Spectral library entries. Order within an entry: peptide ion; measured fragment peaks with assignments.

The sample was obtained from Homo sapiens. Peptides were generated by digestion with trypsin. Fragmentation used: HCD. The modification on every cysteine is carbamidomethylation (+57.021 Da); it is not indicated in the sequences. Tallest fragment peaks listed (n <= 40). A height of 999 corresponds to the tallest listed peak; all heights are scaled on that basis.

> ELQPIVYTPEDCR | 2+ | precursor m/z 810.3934
(101.071 333)(Q immonium) (129.066 26) (134.993 22) (136.075 20)(Y immonium) (178.054 20) (183.149 171)(int PI-CO) (197.129 101) (205.678 20) (210.025 22) (211.144 133)(int PI)
(215.139 124)(a2) (225.123 149)(b2-H2O) (242.150 33)(int LQ) (243.134 94)(b2) (304.274 59) (310.212 71)(int PIV) (335.150 173)(y2) (353.182 184)(b3-H2O) (371.192 166)(b3) (393.250 19)
(421.243 37) (473.276 22)(int PIVY) (535.325 25) (563.319 31)(b5-H2O) (574.323 25)(int PIVYT) (625.299 208)(y10 2+) (676.272 282)(y5) (680.321 158)(y11-H2O 2+) (680.387 34) (767.626 21)
(767.695 25) (777.321 206)(y6) (805.398 31) (806.107 20) (940.384 577)(y7) (1039.450 378)(y8) (1152.532 67)(y9) (1249.589 999)(y10) (1250.440 24) (1545.097 20)
Confidence in the match: 99%

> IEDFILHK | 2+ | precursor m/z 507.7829
(110.072 186)(H immonium) (120.081 63)(F immonium) (129.103 124)(y1-H2O) (130.087 55)(y1-NH3) (147.113 92)(y1) (156.077 141) (197.129 42) (215.139 831)(a2) (223.156 38)(int LH-CO) (235.108 59)(int DF-CO)
(243.134 411)(b2) (245.077 37)(int ED) (251.150 143)(int LH) (263.103 84)(int DF) (266.161 244)(y2-H2O) (269.161 46) (284.172 495)(y2) (358.161 155)(b3) (364.235 36)(int ILH) (376.187 123)(int DFI)
(392.146 76)(int EDF) (397.256 275)(y3) (442.239 125)(y7-H2O 2+) (451.242 47)(y7 2+) (477.234 67)(a4) (489.272 42)(int DFIL) (505.230 114)(b4) (510.341 133)(y4) (590.322 39)(a5) (598.337 72)
(618.314 61)(b5) (626.330 143) (644.344 67) (657.409 239)(y5) (727.376 38) (754.423 91)(y6-H2O) (755.370 107) (772.435 999)(y6) (883.467 154)(y7-H2O) (901.478 718)(y7)
Confidence in the match: 99%

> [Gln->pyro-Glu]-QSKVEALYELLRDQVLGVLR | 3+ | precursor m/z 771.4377
(110.072 129) (120.081 250) (129.102 999) (136.076 144)(Y immonium) (173.129 66) (175.119 219)(y1) (201.123 88)(int VE-CO) (216.133 46)(int SK) (229.118 50)(int VE) (266.162 52)
(271.176 56)(y2-NH3) (284.172 90) (286.139 46) (301.129 60) (309.156 52)(b3-H2O) (327.166 82)(b3) (398.240 163)(a4) (408.224 199)(b4-H2O) (420.187 48) (426.234 296)(b4)
(444.294 51)(y4) (447.235 63) (641.405 104)(y11 2+) (663.308 52) (705.925 60)(y12 2+) (720.355 72) (734.341 103) (784.502 125)(y7) (787.454 203)(y13 2+) (843.996 178)(y14 2+)
(847.424 51) (867.423 75) (879.516 395)(y15 2+) (899.533 64)(y8) (935.031 90)(y16-H2O 2+) (944.038 521)(y16 2+) (993.573 203)(y17 2+) (1019.477 141) (1049.530 67) (1067.537 55)
Confidence in the match: 99%